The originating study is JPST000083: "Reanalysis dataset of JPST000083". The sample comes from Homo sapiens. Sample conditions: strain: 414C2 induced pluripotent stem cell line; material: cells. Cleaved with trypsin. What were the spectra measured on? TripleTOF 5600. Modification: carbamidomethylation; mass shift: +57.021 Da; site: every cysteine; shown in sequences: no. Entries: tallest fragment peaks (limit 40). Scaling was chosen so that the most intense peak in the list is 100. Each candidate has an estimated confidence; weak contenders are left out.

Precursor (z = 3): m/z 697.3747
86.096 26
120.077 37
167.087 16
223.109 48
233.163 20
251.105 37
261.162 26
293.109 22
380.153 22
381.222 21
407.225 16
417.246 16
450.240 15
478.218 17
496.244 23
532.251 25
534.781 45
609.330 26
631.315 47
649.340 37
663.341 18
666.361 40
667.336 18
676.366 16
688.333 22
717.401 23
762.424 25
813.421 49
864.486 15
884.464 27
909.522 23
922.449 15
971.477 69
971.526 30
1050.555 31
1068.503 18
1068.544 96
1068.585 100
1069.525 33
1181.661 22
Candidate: SYELGVLFLPSAFGLDSFK
ID confidence: good, 90%
Formula: C101H148N20O28
Theoretical neutral mass: 2089.0772 Da
Matched intensity: 40%
Backbone bonds with an ion: 7 of 18
Neutral mass: 2089.102 Da
Labelled peaks:
86.096 26 imm(L/I)
120.077 37 unknown
167.087 16 unknown
223.109 48 a2
233.163 20 unknown
251.105 37 b2
261.162 26 internal LF
293.109 22 unknown
380.153 22 b3
381.222 21 unknown
407.225 16 unknown
417.246 16 unknown
450.240 15 unknown
478.218 17 unknown
496.244 23 y4
532.251 25 unknown
534.781 45 y10^2
609.330 26 y5
631.315 47 b6-H2O
649.340 37 unknown
663.341 18 unknown
666.361 40 unknown
667.336 18 unknown
676.366 16 unknown
688.333 22 unknown
717.401 23 unknown
762.424 25 y14-NH3^2
813.421 49 y7
864.486 15 unknown
884.464 27 y8
909.522 23 unknown
922.449 15 unknown
971.477 69 unknown
971.526 30 unknown
1050.555 31 unknown
1068.503 18 unknown
1068.544 96 y10
1068.585 100 unknown
1069.525 33 unknown
1181.661 22 unknown